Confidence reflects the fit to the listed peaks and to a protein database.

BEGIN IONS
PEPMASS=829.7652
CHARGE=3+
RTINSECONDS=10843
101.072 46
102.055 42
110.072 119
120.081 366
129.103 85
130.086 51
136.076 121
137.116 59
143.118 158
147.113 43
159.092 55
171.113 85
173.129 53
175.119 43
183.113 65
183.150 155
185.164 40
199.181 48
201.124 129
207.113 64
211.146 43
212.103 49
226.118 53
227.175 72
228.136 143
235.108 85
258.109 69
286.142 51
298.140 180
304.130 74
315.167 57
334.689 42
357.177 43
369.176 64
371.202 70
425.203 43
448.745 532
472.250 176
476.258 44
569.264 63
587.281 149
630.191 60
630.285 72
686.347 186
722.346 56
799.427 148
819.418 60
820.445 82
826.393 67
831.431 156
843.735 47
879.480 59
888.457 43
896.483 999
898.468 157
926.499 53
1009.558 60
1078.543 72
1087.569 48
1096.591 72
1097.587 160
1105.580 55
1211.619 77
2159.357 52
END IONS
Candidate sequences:
1. FSSLNLRETN(deam)LDSLPLVDTHSK, uncertain, 55%
2. FSSLN(deam)LRETNLDSLPLVDTHSK, outside chance, 35%
3. FSSLNLRETNLDSLPLVDTHSK picked at isotope +1, outside chance, 5%
Source protein: Vimentin (VIM, P08670) | Protein positions: 418-439 | Species: Homo sapiens | Observed mass: 2486.274 Da
Peak annotations (top candidate): 102.055 = immonium E, 110.072 = immonium H, 120.081 = immonium F, 129.103 = y1-H2O, 130.086 = y1-NH3, 147.113 = y1, 173.129 = SL-CO internal, 183.113 = SL-H2O internal, 183.150 = LP-CO internal, 201.124 = SL internal, 207.113 = a2, 211.146 = LP internal, 228.136 = LN internal, 235.108 = b2, 304.130 = b3-H2O, 315.167 = SLN internal, 371.202 = y3, 448.745 = y8^2+, 472.250 = y4, 569.264 = y5-H2O, 587.281 = y5, 686.347 = y6, 799.427 = y7, 896.483 = y8, 1009.558 = y9, 1096.591 = y10, 1211.619 = y11

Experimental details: Taxon: Homo sapiens. Sample conditions: material: formalin-fixed paraffin-embedded tumor tissue; clinical group: diffuse large B-cell lymphoma; mixed: patient tumor and super-SILAC cell line standard; extract: tryptic peptides, strong anion exchange fractionation. These are HCD spectra.